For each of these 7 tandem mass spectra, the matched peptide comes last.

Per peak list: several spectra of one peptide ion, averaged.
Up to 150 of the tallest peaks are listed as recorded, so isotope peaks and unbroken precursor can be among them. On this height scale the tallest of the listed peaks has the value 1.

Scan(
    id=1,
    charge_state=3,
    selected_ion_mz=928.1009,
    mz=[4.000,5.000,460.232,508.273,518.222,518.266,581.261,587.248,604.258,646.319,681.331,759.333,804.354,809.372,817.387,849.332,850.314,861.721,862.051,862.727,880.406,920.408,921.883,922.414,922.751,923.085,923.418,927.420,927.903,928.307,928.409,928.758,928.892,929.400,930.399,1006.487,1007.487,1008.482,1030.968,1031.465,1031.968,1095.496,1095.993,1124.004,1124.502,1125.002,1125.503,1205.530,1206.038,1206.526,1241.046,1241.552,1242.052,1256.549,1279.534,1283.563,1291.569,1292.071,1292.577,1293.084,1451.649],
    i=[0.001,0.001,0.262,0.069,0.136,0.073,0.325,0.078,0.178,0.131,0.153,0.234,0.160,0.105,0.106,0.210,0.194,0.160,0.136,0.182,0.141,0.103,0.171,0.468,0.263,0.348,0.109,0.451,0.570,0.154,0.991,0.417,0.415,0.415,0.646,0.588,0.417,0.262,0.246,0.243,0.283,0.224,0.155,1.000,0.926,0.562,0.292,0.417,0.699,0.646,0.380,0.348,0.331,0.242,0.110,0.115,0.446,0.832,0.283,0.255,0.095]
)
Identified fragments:
460.232 y4
646.319 y5
809.372 y6
817.387 y13^2+
922.414 precursor-NH3^3+
922.751 precursor-NH3^3+ 13C
923.085 precursor-NH3^3+ 13C2
923.418 precursor-NH3^3+ 13C3
930.399 b16-NH3^2+
1030.968 y16^2+
1031.465 y16^2+ 13C
1031.968 y16^2+ 13C2
1095.496 y17^2+
1095.993 y17^2+ 13C
1124.004 y18^2+
1124.502 y18^2+ 13C
1125.002 y18^2+ 13C2
1125.503 y18^2+ 13C3
1205.530 y19^2+
1206.038 y19^2+ 13C
1206.526 y19^2+ 13C2
1241.046 y20^2+
1241.552 y20^2+ 13C
1242.052 y20^2+ 13C2
1291.569 y21^2+
1292.071 y21^2+ 13C
1292.577 y21^2+ 13C2
1293.084 y21^2+ 13C3
Possible sequences:
1. TVTAYGEYTYAELEREPYWPSEK (prob. 90%)
Mods: none | Monoisotopic mass: 2781.2810 Da | Order not fixed by the main ion series: T1-V2, Y8-Y10, A11-P17, P20-K23

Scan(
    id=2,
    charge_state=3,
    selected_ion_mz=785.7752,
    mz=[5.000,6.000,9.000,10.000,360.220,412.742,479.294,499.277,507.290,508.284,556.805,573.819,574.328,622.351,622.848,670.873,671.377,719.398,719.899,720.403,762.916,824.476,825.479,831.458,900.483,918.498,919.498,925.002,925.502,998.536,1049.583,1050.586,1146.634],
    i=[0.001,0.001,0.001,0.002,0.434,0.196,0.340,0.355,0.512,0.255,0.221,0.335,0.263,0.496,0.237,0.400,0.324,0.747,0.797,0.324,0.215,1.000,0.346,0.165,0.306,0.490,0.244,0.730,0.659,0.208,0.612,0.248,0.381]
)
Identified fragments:
360.220 b3
412.742 y8^2+
479.294 a4
507.290 b4
573.819 y11^2+
574.328 y11^2+ 13C
622.351 y12^2+
622.848 y12^2+ 13C
670.873 y13^2+
671.377 y13^2+ 13C
719.398 y14^2+
719.899 y14^2+ 13C
720.403 y14^2+ 13C2
762.916 y15^2+
824.476 y8
825.479 y8 13C
831.458 b7
900.483 b8-H2O
918.498 b8
919.498 b8 13C
925.002 y18^2+
925.502 y18^2+ 13C
998.536 y19^2+
1049.583 y10
1050.586 y10 13C
1146.634 y11
Possible sequences:
1. VFLFPVQSPPPPPQPAGILEPK (prob. 90%)
Mods: none | Monoisotopic mass: 2354.3038 Da | Order not fixed by the main ion series: V1-L3, P5-Q7, P13-Q14, P15-K22

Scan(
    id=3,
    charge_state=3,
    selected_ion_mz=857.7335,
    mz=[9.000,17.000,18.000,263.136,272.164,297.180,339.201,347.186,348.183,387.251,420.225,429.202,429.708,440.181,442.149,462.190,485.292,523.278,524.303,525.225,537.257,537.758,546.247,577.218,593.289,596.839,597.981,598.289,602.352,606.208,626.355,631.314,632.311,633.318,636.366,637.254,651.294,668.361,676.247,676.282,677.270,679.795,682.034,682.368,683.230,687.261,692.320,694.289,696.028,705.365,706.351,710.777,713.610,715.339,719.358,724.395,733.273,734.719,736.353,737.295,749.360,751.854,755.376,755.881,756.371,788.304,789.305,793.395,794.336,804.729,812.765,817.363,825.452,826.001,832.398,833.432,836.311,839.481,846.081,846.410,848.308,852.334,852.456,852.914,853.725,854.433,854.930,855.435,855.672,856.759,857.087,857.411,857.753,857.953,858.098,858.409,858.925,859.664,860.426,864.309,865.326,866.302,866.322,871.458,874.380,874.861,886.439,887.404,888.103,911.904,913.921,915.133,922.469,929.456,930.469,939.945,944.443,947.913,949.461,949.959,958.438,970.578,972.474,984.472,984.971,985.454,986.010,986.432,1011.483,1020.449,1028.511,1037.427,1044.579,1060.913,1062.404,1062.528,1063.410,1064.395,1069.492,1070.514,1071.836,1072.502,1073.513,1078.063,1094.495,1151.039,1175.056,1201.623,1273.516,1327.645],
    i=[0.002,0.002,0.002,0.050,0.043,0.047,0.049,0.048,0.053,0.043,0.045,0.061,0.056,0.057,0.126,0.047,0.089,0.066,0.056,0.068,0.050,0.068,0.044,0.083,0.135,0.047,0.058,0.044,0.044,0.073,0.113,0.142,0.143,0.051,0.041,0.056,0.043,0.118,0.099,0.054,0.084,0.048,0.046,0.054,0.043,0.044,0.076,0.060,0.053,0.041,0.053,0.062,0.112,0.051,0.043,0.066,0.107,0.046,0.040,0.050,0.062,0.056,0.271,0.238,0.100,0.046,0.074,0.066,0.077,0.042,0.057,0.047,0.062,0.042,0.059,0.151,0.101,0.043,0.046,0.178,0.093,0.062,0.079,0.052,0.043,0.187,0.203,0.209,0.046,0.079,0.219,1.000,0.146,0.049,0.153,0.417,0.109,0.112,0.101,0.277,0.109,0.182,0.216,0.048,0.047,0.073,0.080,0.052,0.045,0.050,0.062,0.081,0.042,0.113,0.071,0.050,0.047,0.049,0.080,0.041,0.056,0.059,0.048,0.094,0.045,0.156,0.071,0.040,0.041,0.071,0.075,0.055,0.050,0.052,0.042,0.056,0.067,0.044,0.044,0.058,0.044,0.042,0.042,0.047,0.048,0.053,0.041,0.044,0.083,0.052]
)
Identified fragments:
272.164 y2
429.202 y7^2+
429.708 y7^2+ 13C
442.149 b3
523.278 internal PTPGGI
593.289 y10^2+
631.314 y5
676.247 b5
733.273 b6
755.376 y14^2+
755.881 y14^2+ 13C
756.371 y14^2+ 13C2
836.311 a7
854.433 y16^2+
854.930 y16^2+ 13C
855.435 y16^2+ 13C2
864.309 b7
865.326 b7 13C
939.945 y18-NH3^2+
985.454 y8
1062.404 b9
1072.502 y9
1073.513 y9 13C
1273.516 b12
Possible sequences:
1. YYDYAGMPTPGGILSQPEPFDPR (prob. 90%)
Mods: none | Monoisotopic mass: 2570.1788 Da | Order not fixed by the main ion series: Y1-D3, Y4-A5, P8-T9, P10-G12, P17-E18, P19-D21, P22-R23

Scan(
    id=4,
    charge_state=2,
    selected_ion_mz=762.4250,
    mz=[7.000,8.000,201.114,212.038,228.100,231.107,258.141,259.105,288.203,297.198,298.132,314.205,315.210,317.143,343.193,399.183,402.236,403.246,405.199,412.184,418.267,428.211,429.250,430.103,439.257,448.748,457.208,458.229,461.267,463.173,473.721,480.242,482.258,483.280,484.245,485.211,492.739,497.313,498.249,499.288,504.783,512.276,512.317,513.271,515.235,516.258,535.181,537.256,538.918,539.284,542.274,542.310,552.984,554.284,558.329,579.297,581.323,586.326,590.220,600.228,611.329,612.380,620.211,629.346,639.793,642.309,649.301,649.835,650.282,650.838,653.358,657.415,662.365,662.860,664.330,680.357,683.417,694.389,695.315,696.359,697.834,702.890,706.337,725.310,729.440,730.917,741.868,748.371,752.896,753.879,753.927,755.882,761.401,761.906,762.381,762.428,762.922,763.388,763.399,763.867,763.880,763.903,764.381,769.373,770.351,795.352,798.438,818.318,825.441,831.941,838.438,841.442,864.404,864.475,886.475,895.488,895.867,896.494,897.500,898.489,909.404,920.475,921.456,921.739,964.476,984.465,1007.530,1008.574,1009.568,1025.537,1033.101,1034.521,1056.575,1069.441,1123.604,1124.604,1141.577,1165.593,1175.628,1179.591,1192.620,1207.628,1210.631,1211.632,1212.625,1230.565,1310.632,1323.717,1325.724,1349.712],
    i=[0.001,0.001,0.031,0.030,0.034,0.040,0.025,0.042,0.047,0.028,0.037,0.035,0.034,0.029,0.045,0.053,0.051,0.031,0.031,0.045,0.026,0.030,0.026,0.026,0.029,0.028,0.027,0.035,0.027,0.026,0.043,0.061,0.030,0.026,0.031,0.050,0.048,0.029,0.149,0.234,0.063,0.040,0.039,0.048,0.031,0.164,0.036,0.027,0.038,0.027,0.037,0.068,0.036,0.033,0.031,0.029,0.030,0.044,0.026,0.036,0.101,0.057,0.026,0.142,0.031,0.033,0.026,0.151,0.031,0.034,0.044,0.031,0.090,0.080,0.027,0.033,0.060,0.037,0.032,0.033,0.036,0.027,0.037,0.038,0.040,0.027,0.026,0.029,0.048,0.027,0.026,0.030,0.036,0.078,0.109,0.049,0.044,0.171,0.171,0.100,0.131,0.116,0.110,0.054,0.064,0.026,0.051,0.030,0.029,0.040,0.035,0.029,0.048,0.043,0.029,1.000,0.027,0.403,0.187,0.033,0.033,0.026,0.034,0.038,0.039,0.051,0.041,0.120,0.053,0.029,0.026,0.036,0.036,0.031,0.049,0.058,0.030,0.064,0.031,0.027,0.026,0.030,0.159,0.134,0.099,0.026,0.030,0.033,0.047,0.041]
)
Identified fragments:
288.203 y2
314.205 b3
402.236 y3
439.257 y8-H2O^2+
482.258 y4-NH3
498.249 b5-H2O
499.288 y4
504.783 y9^2+
516.258 b5
611.329 b6-H2O
612.380 y5
629.346 b6
653.358 y12-H2O^2+
662.365 y12^2+
662.860 y12^2+ 13C
683.417 y6
702.890 y13-H2O^2+
762.428 precursor^2+
762.922 precursor^2+ 13C
798.438 y7
841.442 b8
895.488 y8
896.494 y8 13C
897.500 y8 13C2
898.489 y8 13C3
1007.530 b10-H2O
1008.574 y9
1009.568 y9 13C
1025.537 b10
1123.604 y10
1124.604 y10 13C
1192.620 y11-H2O
1210.631 y11
1211.632 y11 13C
1212.625 y11 13C2
1323.717 y12
1349.712 b13
Possible sequences:
1. TVLSDLPDALPNLR (prob. 99%)
Mods: none | Monoisotopic mass: 1522.8355 Da | Order not fixed by the main ion series: T1-V2

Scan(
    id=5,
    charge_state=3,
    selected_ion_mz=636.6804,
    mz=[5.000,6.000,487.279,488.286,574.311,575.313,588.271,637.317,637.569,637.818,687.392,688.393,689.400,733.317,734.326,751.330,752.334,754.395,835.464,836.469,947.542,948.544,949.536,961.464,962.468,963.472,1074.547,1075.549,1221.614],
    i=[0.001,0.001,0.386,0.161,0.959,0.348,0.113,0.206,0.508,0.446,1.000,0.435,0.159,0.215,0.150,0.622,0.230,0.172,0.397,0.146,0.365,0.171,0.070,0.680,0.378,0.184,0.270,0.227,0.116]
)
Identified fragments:
487.279 y5
488.286 y5 13C
574.311 y6
575.313 y6 13C
588.271 b5
687.392 y7
688.393 y7 13C
689.400 y7 13C2
733.317 b6-H2O
734.326 b6-H2O 13C
751.330 b6
752.334 b6 13C
947.542 y9
948.544 y9 13C
949.536 y9 13C2
961.464 b8
962.468 b8 13C
963.472 b8 13C2
1074.547 b9
1075.549 b9 13C
1221.614 b10
Possible sequences:
1. VYTHSYPLLFLSPSGVK (prob. 90%)
Mods: none | Monoisotopic mass: 1907.0193 Da | Order not fixed by the main ion series: V1-S5, P7-L8, P13-K17

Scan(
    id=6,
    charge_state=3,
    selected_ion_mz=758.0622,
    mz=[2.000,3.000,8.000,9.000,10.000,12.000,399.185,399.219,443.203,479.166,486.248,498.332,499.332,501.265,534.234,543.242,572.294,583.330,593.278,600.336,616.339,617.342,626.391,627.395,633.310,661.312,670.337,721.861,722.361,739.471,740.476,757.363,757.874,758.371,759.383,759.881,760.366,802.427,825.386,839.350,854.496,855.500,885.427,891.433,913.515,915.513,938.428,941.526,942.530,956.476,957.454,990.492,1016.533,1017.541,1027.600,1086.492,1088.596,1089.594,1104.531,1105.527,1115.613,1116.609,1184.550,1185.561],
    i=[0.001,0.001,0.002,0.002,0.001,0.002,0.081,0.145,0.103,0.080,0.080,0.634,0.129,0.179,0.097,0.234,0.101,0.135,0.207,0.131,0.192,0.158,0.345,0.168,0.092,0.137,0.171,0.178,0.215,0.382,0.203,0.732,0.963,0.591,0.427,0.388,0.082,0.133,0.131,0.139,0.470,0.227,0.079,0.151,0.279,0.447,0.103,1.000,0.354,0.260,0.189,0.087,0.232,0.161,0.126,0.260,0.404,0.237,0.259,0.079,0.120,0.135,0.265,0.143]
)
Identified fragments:
443.203 b8^2+
498.332 y4
499.332 y4 13C
534.234 b10-H2O^2+
543.242 b10^2+
626.391 y5
627.395 y5 13C
739.471 y6
740.476 y6 13C
854.496 y7
855.500 y7 13C
938.428 b9-H2O
941.526 y8
942.530 y8 13C
1088.596 y9
1089.594 y9 13C
1184.550 b11
1185.561 b11 13C
Possible sequences:
1. VFNTHASQAEVFSDIQPLIR (prob. 99%)
Mods: none | Monoisotopic mass: 2271.1648 Da | Order not fixed by the main ion series: V1-Q8, A9-E10, P17-R20

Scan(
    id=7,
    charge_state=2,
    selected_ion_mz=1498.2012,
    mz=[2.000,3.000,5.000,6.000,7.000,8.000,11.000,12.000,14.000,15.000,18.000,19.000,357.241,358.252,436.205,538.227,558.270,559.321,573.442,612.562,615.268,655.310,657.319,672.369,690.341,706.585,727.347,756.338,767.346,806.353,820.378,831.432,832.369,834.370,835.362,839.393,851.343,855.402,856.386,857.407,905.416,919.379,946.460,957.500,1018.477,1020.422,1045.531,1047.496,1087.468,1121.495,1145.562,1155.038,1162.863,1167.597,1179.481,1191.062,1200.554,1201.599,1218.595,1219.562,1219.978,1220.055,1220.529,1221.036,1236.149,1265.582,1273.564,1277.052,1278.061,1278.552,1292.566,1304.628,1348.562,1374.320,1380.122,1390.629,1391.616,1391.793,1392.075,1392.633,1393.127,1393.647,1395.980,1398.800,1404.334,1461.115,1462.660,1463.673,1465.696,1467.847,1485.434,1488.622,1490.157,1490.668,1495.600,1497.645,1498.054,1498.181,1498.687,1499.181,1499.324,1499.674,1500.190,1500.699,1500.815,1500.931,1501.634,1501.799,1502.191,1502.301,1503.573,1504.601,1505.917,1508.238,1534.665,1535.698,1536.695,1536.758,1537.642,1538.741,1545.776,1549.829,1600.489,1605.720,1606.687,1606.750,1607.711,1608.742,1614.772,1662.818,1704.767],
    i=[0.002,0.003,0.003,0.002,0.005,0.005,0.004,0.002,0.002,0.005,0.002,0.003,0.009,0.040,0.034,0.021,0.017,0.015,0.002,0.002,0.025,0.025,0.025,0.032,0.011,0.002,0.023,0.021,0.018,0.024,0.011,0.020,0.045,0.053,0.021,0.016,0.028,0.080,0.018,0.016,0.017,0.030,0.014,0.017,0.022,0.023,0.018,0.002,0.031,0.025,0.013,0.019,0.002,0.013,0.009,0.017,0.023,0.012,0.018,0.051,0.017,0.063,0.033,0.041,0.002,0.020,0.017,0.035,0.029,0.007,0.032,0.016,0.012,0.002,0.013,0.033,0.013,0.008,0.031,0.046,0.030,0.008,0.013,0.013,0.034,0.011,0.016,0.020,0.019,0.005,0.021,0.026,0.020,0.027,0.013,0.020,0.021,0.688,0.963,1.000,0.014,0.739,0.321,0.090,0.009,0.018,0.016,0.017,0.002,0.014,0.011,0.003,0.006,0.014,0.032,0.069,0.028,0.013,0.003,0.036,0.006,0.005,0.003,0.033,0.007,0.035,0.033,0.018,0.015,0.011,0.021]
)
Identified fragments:
357.241 y3
558.270 b5
655.310 b6
672.369 y6
832.369 y7
855.402 b8
1018.477 b9
1219.562 y21^2+
1220.055 y21^2+ 13C
1273.564 b11-H2O
1277.052 y22^2+
1304.628 y11-H2O
1390.629 b12
1391.616 b12 13C
1392.075 y24^2+
1498.181 precursor^2+
1498.687 precursor^2+ 13C
1499.181 precursor^2+ 13C2
1499.674 precursor^2+ 13C3
1534.665 y13
1605.720 y14
1704.767 y15
Possible sequences:
1. VIETDPAEYC(+57.02)IVAPDTEIFC(+57.02)EGEPIK (prob. 90%)
Mods: carbamidomethylation on C10 and carbamidomethylation on C20 | Monoisotopic mass: 2994.3878 Da | Order not fixed by the main ion series: V1-I2, E3-T4, A7-E8, C10-I11, P14-F19, E21-E23, P24-K26

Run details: The sample is from Zea mays. Fragmented using CID.